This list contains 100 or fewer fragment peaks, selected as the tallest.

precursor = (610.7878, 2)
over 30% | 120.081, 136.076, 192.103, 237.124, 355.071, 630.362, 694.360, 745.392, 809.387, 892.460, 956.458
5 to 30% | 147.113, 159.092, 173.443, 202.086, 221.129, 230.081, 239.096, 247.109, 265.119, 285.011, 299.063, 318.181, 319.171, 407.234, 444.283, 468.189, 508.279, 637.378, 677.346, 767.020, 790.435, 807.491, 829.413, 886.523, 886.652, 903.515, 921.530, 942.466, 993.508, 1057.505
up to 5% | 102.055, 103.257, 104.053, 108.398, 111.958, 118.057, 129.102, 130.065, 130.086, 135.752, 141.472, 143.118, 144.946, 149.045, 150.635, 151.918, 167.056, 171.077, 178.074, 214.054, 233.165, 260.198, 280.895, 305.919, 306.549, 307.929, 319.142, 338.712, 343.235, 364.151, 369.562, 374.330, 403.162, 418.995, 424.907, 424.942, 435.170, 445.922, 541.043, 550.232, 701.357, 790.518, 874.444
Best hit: YTFDWTM(ox)LK (0.99)
Formula: C58H81N11O16S
Mass error: +2.2 ppm
Bonds covered: 8 of 8
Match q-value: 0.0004
Stretches of unproven order: none
Fragment ions: [(147.113, "y1 +K"), (260.198, "y2 +L"), (407.234, "y3 +M(ox)"), (508.279, "y4 +T"), (694.360, "y5 +W"), (809.387, "y6 +D"), (956.458, "y7 +F"), (1057.505, "y8 +T"), (265.119, "b2 +YT"), (129.102, "y1-18"), (130.086, "y1-17"), (343.235, "y3-64"), (444.283, "y4-64"), (630.362, "y5-64"), (745.392, "y6-64"), (892.460, "y7-64"), (993.508, "y8-64"), (247.109, "b2-18"), (237.124, "a2"), (364.151, "int TFD"), (403.162, "int DWT"), (435.170, "int WTM(ox)"), (550.232, "int TFDW"), (104.053, "M immonium"), (120.081, "F immonium"), (136.076, "Y immonium"), (159.092, "W immonium")]

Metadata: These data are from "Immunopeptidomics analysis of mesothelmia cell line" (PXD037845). Species sampled: Homo sapiens. The analysis was done without digesting the sample with a protease. Acquisition instrument: Orbitrap Fusion.